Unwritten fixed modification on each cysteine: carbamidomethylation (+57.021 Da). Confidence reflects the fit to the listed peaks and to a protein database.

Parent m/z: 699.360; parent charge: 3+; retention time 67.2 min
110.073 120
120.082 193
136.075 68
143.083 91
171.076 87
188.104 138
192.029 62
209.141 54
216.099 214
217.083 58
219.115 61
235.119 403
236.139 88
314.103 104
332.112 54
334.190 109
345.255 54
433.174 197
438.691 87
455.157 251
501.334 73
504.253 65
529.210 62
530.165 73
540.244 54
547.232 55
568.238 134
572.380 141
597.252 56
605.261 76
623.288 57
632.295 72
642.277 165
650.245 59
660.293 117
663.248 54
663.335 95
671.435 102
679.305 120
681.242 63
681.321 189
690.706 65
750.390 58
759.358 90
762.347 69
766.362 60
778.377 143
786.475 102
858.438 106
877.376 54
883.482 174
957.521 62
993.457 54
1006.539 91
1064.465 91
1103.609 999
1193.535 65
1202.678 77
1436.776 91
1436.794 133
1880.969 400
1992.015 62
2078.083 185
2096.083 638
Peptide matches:
1. NTDSELPHVPGYDVAGVVVK	99%
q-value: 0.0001 | Measured neutral mass: 2095.058 Da
Matched peaks:
- y11, 1103.609
- int. PH, 235.119
- y18, 1880.969
- b2, 216.099
- int. PGYD, 433.174
- y17^2, 883.482
- b6-18, 642.277
- y6, 572.380
- a2, 188.104
- y14, 1436.794
- imm. H, 110.073
- b6, 660.293
- int. PHV, 334.190
- b3-17, 314.103
- y7, 671.435
- y8, 786.475
- y10, 1006.539
- b8-18^2, 438.691
- y12, 1202.678
- y5, 501.334
- b5-17, 530.165
- imm. Y, 136.075
- int. TD, 217.083
- int. DSE, 332.112
- y3, 345.255
- b8-17, 877.376
- b9, 993.457

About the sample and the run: Phosphopeptide analysis by LC-MS/MS on a TripleTOF 5600; identification with Mascot and label-free quantification with Skyline. Recorded for this sample: organism: Physcomitrella patens. Proteolysis was carried out with trypsin. Data acquired on TripleTOF 5600.